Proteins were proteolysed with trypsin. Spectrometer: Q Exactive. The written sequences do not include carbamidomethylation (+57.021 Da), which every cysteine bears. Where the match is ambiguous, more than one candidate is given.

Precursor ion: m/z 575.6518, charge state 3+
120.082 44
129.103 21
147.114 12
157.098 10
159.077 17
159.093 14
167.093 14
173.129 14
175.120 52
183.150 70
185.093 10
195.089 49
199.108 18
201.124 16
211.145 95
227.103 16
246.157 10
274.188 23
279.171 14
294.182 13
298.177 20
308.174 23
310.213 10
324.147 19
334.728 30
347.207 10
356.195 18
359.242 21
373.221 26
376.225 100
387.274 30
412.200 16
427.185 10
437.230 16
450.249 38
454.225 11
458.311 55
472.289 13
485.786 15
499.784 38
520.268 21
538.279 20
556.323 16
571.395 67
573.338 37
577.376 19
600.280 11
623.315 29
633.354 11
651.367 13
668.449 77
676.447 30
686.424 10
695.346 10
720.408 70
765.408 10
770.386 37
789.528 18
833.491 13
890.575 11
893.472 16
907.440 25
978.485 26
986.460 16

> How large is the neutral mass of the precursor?
It is 1723.934 Da, since (m/z − 1.00728) × 3 gives that value.

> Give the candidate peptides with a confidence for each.
#1 SPWQTLTGDAPLVIAR, 0.99

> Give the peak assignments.
668.449 is y(6); 571.395 is y(5); 458.311 is y(4); 175.120 is y(1); 334.728 is y(6)^2+; 359.242 is y(3); 412.200 is int PWQ; 986.460 is b(9); 159.093 is W immonium; 600.280 is b(5); 185.093 is b(2); 310.213 is int PLV; 246.157 is y(2); 157.098 is a(2)

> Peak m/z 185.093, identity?
The ion b(2) gives the peak at m/z 185.093; it corresponds to the first 2 residues (SP), charge 1+.

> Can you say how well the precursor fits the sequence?
m/z (calc) = 575.6492; error = +4.5 ppm.